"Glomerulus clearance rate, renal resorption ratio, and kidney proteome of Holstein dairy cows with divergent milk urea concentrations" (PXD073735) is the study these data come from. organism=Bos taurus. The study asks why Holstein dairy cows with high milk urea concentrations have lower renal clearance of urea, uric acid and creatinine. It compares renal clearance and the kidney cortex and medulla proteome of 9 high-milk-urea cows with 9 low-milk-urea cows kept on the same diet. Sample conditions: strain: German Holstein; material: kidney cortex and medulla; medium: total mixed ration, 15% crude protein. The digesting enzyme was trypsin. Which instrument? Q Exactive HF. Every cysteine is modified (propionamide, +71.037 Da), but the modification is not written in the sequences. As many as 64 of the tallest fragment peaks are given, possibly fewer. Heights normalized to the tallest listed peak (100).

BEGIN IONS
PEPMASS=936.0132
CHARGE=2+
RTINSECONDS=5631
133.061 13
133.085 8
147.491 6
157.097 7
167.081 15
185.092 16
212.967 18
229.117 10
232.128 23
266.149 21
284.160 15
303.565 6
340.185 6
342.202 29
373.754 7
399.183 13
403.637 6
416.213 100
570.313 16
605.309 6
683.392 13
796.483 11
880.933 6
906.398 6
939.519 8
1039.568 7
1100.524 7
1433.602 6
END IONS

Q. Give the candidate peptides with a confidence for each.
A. DLLLDLIADGLFGVPSVN - 0.99

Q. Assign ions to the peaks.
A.
y1: 133.061
int(GV): 157.097
int(PS-H2O): 167.081
int(PS): 185.092
b2: 229.117
y2: 232.128
int(VPS-H2O): 266.149
int(VPS): 284.160
b3: 342.202
y4-NH3: 399.183
y4: 416.213
b5: 570.313
b6: 683.392
b7: 796.483
b10: 1039.568

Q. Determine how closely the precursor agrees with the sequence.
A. The m/z calculates to 936.0117, so the error is +1.6 ppm.